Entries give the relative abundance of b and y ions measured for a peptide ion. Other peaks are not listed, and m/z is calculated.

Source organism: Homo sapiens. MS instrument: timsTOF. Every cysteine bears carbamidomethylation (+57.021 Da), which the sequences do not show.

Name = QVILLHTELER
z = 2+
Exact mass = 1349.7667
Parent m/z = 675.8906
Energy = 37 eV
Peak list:
1) 228.134 | 0.475 (b2)
2) 341.218 | 0.808 (b3)
3) 454.302 | 1.000 (b4)
4) 546.288 | 0.550 (y4)
5) 647.336 | 0.767 (y5)
6) 704.445 | 0.500 (b6)
7) 784.395 | 0.842 (y6)
8) 897.479 | 0.833 (y7)
9) 1010.563 | 0.575 (y8)
10) 1123.647 | 0.367 (y9)
//

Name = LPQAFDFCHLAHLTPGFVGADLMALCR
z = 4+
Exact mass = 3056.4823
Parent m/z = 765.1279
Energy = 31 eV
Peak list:
1) 325.659 | 0.492 (y5^2)
2) 335.150 | 0.169 (y2)
3) 448.234 | 0.149 (y3)
4) 519.271 | 0.533 (y4)
5) 650.311 | 1.000 (y5)
6) 672.335 | 0.123 (b6)
7) 703.850 | 0.477 (y13^2)
8) 754.373 | 0.492 (y14^2)
9) 763.395 | 0.174 (y6)
10) 819.404 | 0.287 (b7)
11) 826.406 | 0.400 (b14^2)
12) 878.422 | 0.272 (y7)
13) 949.459 | 0.605 (y8)
14) 976.977 | 0.349 (b17^2)
15) 1006.481 | 0.400 (y9)
16) 1026.512 | 0.282 (b18^2)
17) 1055.022 | 0.390 (b19^2)
18) 1148.054 | 0.215 (b21^2)
//

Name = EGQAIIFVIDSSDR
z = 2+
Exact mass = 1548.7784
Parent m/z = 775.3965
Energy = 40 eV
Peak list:
1) 315.130 | 0.714 (b3)
2) 377.178 | 1.000 (y3)
3) 386.167 | 0.733 (b4)
4) 464.210 | 0.724 (y4)
5) 579.237 | 0.676 (y5)
6) 612.335 | 0.667 (b6)
7) 692.321 | 0.467 (y6)
8) 759.404 | 0.190 (b7)
9) 791.389 | 0.943 (y7)
10) 938.458 | 0.657 (y8)
11) 1051.542 | 0.743 (y9)
//

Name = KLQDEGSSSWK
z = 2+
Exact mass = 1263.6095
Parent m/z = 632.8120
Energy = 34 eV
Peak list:
1) 333.192 | 0.915 (y2)
2) 370.245 | 0.717 (b3)
3) 485.272 | 1.000 (b4)
4) 594.288 | 0.396 (y5)
5) 614.314 | 0.585 (b5)
6) 651.310 | 0.189 (y6)
7) 780.352 | 0.330 (y7)
8) 895.379 | 0.264 (y8)
9) 932.432 | 0.585 (b9)
10) 1023.438 | 0.406 (y9)
11) 1136.522 | 0.727 (y10)
//

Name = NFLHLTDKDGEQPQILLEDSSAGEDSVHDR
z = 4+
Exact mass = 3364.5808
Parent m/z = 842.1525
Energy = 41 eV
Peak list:
1) 290.146 | 0.549 (y2)
2) 364.670 | 0.593 (y6^2)
3) 375.203 | 0.672 (b3)
4) 427.205 | 0.726 (y3)
5) 429.191 | 1.000 (y7^2)
6) 493.220 | 0.965 (y9^2)
7) 512.262 | 0.549 (b4)
8) 526.273 | 0.637 (y4)
9) 536.736 | 0.628 (y10^2)
10) 580.252 | 0.938 (y11^2)
11) 613.305 | 0.628 (y5)
12) 625.346 | 0.912 (b5)
13) 637.766 | 0.646 (y12^2)
14) 699.836 | 0.265 (b12^2)
15) 702.287 | 0.779 (y13^2)
16) 726.393 | 0.593 (b6)
17) 728.332 | 0.106 (y6)
18) 748.362 | 0.761 (b13^2)
19) 812.392 | 0.566 (b14^2)
20) 815.371 | 0.434 (y15^2)
21) 857.375 | 0.531 (y7)
22) 868.934 | 0.876 (b15^2)
23) 871.913 | 0.575 (y16^2)
24) 914.396 | 0.920 (y8)
25) 925.476 | 0.425 (b16^2)
26) 935.943 | 0.558 (y17^2)
27) 969.515 | 0.558 (b8)
28) 982.018 | 0.487 (b17^2)
29) 984.469 | 0.549 (y18^2)
30) 985.433 | 0.460 (y9)
31) 1072.465 | 0.469 (y10)
32) 1084.542 | 0.558 (b9)
33) 1159.497 | 0.080 (y11)
34) 1226.603 | 0.336 (b22^2)
35) 1255.114 | 0.540 (b23^2)
36) 1270.606 | 0.699 (b11)
37) 1274.524 | 0.487 (y12)
38) 1403.567 | 0.372 (y13)
39) 1516.651 | 0.319 (y14)
//

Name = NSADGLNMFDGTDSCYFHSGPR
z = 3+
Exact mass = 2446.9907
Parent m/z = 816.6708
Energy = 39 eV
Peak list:
1) 202.082 | 0.042 (b2)
2) 272.172 | 0.319 (y2)
3) 277.146 | 0.235 (y5^2)
4) 329.193 | 0.223 (y3)
5) 388.146 | 0.219 (b4)
6) 416.225 | 1.000 (y4)
7) 445.168 | 0.319 (b5)
8) 553.284 | 0.302 (y5)
9) 558.252 | 0.441 (b6)
10) 613.256 | 0.370 (y10^2)
11) 672.295 | 0.483 (b7)
12) 692.291 | 0.193 (y12^2)
13) 700.353 | 0.260 (y6)
14) 749.804 | 0.378 (y13^2)
15) 803.335 | 0.500 (b8)
16) 823.339 | 0.420 (y14^2)
17) 863.416 | 0.546 (y7)
18) 888.859 | 0.344 (y15^2)
19) 945.880 | 0.391 (y16^2)
20) 950.404 | 0.193 (b9)
21) 1023.447 | 0.328 (y8)
22) 1030.933 | 0.046 (y18^2)
23) 1088.447 | 0.038 (y19^2)
24) 1110.479 | 0.101 (y9)
25) 1123.965 | 0.277 (y20^2)
26) 1167.481 | 0.139 (y21^2)
27) 1225.505 | 0.156 (y10)
//

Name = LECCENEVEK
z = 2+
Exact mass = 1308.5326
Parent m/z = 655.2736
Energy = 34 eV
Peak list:
1) 276.155 | 0.907 (y2)
2) 375.224 | 0.944 (y3)
3) 403.165 | 0.701 (b3)
4) 504.266 | 0.486 (y4)
5) 618.309 | 0.691 (y5)
6) 692.238 | 0.776 (b5)
7) 747.352 | 0.636 (y6)
8) 907.383 | 0.804 (y7)
9) 935.323 | 0.084 (b7)
10) 1067.413 | 1.000 (y8)
11) 1163.434 | 0.551 (b9)
12) 1196.456 | 0.860 (y9)
//

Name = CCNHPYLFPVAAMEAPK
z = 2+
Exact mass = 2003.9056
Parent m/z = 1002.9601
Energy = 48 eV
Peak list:
1) 244.166 | 0.614 (y2)
2) 321.069 | 1.000 (b2)
3) 435.112 | 0.426 (b3)
4) 444.245 | 0.584 (y4)
5) 572.170 | 0.812 (b4)
6) 575.286 | 0.604 (y5)
7) 646.323 | 0.703 (y6)
8) 816.428 | 0.456 (y8)
9) 832.286 | 0.931 (b6)
10) 913.481 | 0.634 (y9)
11) 1060.550 | 0.505 (y10)
12) 1092.439 | 0.664 (b8)
13) 1359.597 | 0.297 (b11)
14) 1433.750 | 0.287 (y13)
//

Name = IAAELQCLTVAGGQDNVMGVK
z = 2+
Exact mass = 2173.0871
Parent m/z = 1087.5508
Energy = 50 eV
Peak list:
1) 303.203 | 0.530 (y3)
2) 385.208 | 0.350 (b4)
3) 434.243 | 0.632 (y4)
4) 498.292 | 0.607 (b5)
5) 533.312 | 0.692 (y5)
6) 626.351 | 0.376 (b6)
7) 647.354 | 0.461 (y6)
8) 786.381 | 1.000 (b7)
9) 899.466 | 0.496 (b8)
10) 947.461 | 0.256 (y9)
11) 1004.483 | 0.632 (y10)
12) 1075.520 | 0.991 (y11)
13) 1174.589 | 0.444 (y12)
14) 1275.636 | 0.350 (y13)
15) 1284.662 | 0.222 (b13)
16) 1548.751 | 0.308 (y15)
//

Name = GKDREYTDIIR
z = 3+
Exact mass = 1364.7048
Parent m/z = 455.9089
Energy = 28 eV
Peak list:
1) 288.203 | 0.214 (y2)
2) 375.182 | 0.843 (b6^2)
3) 401.287 | 1.000 (y3)
4) 457.252 | 0.698 (b4)
5) 483.220 | 0.868 (b8^2)
6) 516.314 | 0.566 (y4)
7) 533.288 | 0.994 (y8^2)
8) 586.294 | 0.365 (b5)
9) 590.801 | 0.899 (y9^2)
10) 617.362 | 0.453 (y5)
11) 654.849 | 0.440 (y10^2)
12) 749.358 | 0.371 (b6)
13) 780.425 | 0.415 (y6)
14) 909.468 | 0.409 (y7)
15) 965.432 | 0.673 (b8)
//